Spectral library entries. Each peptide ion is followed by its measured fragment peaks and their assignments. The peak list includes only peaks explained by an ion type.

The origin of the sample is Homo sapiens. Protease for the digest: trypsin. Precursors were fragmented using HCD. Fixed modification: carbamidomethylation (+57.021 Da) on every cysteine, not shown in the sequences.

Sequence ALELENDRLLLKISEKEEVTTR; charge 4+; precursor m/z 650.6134
102.056=9 = Imm-E
157.134=100 = a2
173.129=3 = internal IS-CO
175.119=13 = y1
185.129=33 = b2
201.124=4 = internal IS
215.139=31 = internal LE-CO
242.186=7 = internal LK
243.134=12 = internal LE
314.171=6 = b3
377.215=9 = y3
431.735=4 = y7^2
476.284=12 = y4
539.772=7 = y9^2
596.309=7 = y10^2
605.324=16 = y5
716.357=4 = y6-H2O
725.067=5 = y18^3
734.369=28 = y6
762.761=11 = y19^3
805.777=16 = y20^3
862.462=17 = y7
991.508=9 = y8
1078.543=34 = y9
1191.623=9 = y10
Assignment confidence: 0.99